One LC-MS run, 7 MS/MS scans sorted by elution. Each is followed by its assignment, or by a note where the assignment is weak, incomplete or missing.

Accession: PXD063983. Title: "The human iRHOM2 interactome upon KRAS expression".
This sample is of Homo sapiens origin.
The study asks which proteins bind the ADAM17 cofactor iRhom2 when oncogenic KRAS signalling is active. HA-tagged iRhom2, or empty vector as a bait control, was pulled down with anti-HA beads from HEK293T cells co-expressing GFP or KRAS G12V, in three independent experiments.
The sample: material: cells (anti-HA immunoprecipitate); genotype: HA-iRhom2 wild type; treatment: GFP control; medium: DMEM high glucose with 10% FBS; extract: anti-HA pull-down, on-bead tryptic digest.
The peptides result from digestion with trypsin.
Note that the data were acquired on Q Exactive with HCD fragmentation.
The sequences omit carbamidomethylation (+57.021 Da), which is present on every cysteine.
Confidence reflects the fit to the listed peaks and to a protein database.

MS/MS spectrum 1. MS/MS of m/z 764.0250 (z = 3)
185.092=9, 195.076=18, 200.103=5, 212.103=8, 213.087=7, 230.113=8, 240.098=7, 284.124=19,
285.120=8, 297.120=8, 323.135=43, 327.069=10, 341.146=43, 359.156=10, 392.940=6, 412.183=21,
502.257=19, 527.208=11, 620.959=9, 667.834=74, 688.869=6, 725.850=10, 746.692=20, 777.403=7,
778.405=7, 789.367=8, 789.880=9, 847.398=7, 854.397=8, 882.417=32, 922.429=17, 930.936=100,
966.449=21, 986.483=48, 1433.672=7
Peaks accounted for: y6 = 777.403, y8^2+ +PE = 502.257, y11^2+ +SML = 667.834, y13^2+ +QD = 789.367, y15^2+ +GE = 882.417, y16^2+ +P = 930.936, y17^2+ +A = 966.449, b3 +ETQ = 359.156, y8-NH3 = 986.483, y16-NH3^2+ = 922.429, b2-H2O = 213.087, b3-H2O = 341.146, b4-H2O = 412.183, int(QA) = 200.103, int(TQ-H2O) = 212.103, int(TQ) = 230.113, int(PGE) = 284.124, int(PGEQD) = 527.208
Top hit: ETQAPGEQDSMLPEGFQNRR (prob. 90%)
Theoretical neutral mass: 2289.0444 Da; Mass error: +3.8 ppm; Share of listed intensity explained: 71%; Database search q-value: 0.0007; Taxon: Homo sapiens; Measured neutral mass: 2289.053 Da

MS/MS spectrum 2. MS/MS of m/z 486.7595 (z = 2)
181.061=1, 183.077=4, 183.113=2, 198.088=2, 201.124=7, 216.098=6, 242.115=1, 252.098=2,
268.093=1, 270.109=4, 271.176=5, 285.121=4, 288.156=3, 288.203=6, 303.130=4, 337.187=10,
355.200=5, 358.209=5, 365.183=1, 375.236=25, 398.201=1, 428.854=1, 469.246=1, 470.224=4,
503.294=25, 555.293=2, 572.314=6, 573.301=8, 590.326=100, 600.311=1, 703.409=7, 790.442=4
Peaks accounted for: y2 +IR = 288.203, y3 +S = 375.236, y4 +Q = 503.294, y5 +S = 590.326, y6 +L = 703.409, y7 +S = 790.442, b2 +[Gln->pyro-Glu]-QA = 183.077, b3 +S = 270.109, b5 +LS = 470.224, y2-NH3 = 271.176, y3-NH3 = 358.209, y5-H2O = 572.314, y5-NH3 = 573.301, b3-H2O = 252.098, b4-H2O = 365.183, a3 = 242.115, int(SL-H2O) = 183.113, int(SQ-H2O) = 198.088, int(SL) = 201.124, int(SQ) = 216.098, int(SQS-H2O) = 285.121, int(SLS) = 288.156, int(SQS) = 303.130
Top hit: [Gln->pyro-Glu]-QASLSQSIR (prob. 99%)
Theoretical neutral mass: 971.5036 Da; Mass error: +0.9 ppm; Share of listed intensity explained: 91%; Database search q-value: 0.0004; Taxon: Homo sapiens; Measured neutral mass: 971.504 Da

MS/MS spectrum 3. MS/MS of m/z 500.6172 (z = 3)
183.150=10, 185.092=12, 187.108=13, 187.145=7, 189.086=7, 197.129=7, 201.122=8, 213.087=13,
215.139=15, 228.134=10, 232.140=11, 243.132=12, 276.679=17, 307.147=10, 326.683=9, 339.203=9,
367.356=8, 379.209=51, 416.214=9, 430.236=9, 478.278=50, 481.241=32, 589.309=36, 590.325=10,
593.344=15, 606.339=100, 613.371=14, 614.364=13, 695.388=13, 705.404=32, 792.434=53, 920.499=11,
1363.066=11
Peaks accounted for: y2 +GR = 232.140, y3 +F = 379.209, y4 +V = 478.278, y5 +Q = 606.339, y6 +V = 705.404, y7 +S = 792.434, y8 +Q = 920.499, b2 +PS = 185.092, y5-NH3 = 589.309, int(SV) = 187.108, int(VQ) = 228.134, int(PLQ) = 339.203
Top hit: PSKGPLQSVQVFGR (prob. 99%)
Theoretical neutral mass: 1498.8256 Da; Mass error: +2.8 ppm; Share of listed intensity explained: 61%; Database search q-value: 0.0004; Taxon: Homo sapiens; Measured neutral mass: 1498.830 Da

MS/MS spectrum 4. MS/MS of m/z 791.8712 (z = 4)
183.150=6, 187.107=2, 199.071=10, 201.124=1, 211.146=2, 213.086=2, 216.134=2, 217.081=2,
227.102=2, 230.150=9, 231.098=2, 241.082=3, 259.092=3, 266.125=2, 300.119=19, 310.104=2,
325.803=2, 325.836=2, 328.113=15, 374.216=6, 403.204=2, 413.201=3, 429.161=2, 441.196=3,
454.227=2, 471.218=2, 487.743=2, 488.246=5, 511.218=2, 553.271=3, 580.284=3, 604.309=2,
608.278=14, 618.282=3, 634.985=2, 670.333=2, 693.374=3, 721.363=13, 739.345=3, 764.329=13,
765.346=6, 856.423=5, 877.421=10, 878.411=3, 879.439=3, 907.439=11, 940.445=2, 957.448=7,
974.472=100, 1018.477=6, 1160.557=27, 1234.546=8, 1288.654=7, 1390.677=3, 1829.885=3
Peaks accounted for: -
Top hit: no confident match
Measured neutral mass: 3163.456 Da

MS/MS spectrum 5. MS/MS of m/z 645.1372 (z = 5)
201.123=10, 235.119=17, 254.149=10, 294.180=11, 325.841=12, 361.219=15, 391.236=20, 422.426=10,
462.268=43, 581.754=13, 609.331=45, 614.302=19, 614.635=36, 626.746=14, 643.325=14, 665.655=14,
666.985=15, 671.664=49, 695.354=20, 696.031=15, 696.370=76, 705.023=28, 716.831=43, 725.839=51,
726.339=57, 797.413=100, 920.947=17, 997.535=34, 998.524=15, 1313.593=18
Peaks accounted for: y3 +SVR = 361.219, y4 +T = 462.268, y5 +F = 609.331, y6 +S = 696.370, y7 +T = 797.413, y9 +SL = 997.535, b2 +HP = 235.119, b11 = 1313.593, b18^3+ = 671.664, b16-H2O^2+ = 920.947, int(LS) = 201.123, int(PGV) = 254.149
Top hit: HPEEM[Oxidation]DRPHAPHPPLTPGVLSLTSFTSVR (prob. 85%) or none of these (prob. 15%)
Theoretical neutral mass: 3220.6088 Da; Mass error: +12.7 ppm; Share of listed intensity explained: 51%; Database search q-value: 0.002; Taxon: Homo sapiens; Measured neutral mass: 3220.650 Da

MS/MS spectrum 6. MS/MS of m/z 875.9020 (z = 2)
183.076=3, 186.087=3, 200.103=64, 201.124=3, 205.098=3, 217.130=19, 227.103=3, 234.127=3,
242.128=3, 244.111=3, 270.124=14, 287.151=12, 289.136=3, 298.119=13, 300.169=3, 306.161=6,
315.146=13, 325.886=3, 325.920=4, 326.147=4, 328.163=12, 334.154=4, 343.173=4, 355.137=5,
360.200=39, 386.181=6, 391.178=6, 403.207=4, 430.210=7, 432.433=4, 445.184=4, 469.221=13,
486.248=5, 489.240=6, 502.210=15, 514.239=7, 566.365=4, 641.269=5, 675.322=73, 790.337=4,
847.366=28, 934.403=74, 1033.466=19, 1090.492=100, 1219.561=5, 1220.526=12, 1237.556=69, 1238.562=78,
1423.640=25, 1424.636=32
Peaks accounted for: y3 +GQR = 360.200, y4 +E = 489.240, y5 +W = 675.322, y6 +D = 790.337, y7 +G = 847.366, y8 +S = 934.403, y9 +V = 1033.466, y10 +G = 1090.492, y11 +F = 1237.556, y12 +W = 1423.640, b3 +GAA = 200.103, b4 +Q = 328.163, b5 +W = 514.239, y3-NH3 = 343.173, y11-H2O = 1219.561, y11-NH3 = 1220.526, a4 = 300.169, a5 = 486.248, int(GQ) = 186.087, int(FG) = 205.098, int(QW-CO) = 287.151, int(WF-CO) = 306.161, int(QW) = 315.146, int(WF) = 334.154, int(AQW) = 386.181, int(WFG) = 391.178, y11 isotope = 1238.562, y12 isotope = 1424.636
Top hit: GAAQWFGVSGDWEGQR (prob. 99%)
Theoretical neutral mass: 1749.7859 Da; Mass error: +2.0 ppm; Share of listed intensity explained: 84%; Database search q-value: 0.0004; Taxon: Homo sapiens; Measured neutral mass: 1749.789 Da

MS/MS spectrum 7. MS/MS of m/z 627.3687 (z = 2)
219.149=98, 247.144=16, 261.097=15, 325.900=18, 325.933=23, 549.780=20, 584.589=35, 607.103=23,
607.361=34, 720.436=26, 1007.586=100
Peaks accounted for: y5 = 607.361, y6 +L = 720.436, y9 +SSL = 1007.586, b2 +FV = 247.144, a2 = 219.149
Top hit: FVSSLLTALFR (prob. 90%)
Theoretical neutral mass: 1252.7180 Da; Mass error: +3.9 ppm; Share of listed intensity explained: 67%; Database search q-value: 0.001; Taxon: Homo sapiens; Measured neutral mass: 1252.723 Da